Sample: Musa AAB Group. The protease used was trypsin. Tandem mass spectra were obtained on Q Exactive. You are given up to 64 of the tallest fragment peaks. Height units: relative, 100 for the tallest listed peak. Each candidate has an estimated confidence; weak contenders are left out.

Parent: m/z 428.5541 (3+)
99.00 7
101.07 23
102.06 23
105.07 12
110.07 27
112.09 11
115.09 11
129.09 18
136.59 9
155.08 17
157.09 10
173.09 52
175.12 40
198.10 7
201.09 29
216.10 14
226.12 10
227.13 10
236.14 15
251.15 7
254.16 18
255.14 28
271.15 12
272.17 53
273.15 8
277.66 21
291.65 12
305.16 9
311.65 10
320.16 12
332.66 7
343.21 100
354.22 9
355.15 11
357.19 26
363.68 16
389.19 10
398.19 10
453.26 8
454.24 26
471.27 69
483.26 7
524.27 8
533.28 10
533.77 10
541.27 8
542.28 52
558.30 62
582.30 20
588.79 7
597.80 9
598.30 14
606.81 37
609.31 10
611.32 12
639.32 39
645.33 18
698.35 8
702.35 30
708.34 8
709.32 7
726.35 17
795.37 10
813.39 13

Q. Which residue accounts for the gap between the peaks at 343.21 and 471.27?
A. Delta = 128.06; match: glutamine (Q) (residue mass 128.06).

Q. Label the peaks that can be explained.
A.
y1	175.12
y2	272.17
y2 2+	136.59
y3	343.21
y4	471.27
y4 2+	236.14
y5	558.30
y6	645.33
y7	702.35
y10 2+	542.28
y11 2+	606.81
b2	201.09
b3	357.19
b4	454.24
b5	582.30
b5 2+	291.65
b6	639.32
b6 2+	320.16
b7	726.35
b7 2+	363.68
b8	813.39
y2-H2O	254.16
y2-NH3	255.14
y4-H2O	453.26
y5-NH3	541.27
y10-H2O 2+	533.28
y10-NH3 2+	533.77
y11-H2O 2+	597.80
y11-NH3 2+	598.30
b6-NH3 2+	311.65
b7-H2O	708.34
b7-NH3	709.32
b8-H2O	795.37
b8-H2O 2+	398.19
a2	173.09
a6	611.32
a7	698.35
internal SQ	216.10
internal PQ	226.12
imm(Q)	101.07
imm(E)	102.06
imm(R-NH3)	112.09

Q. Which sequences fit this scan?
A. AERPQGSSQAPR
How sure: firm, 99%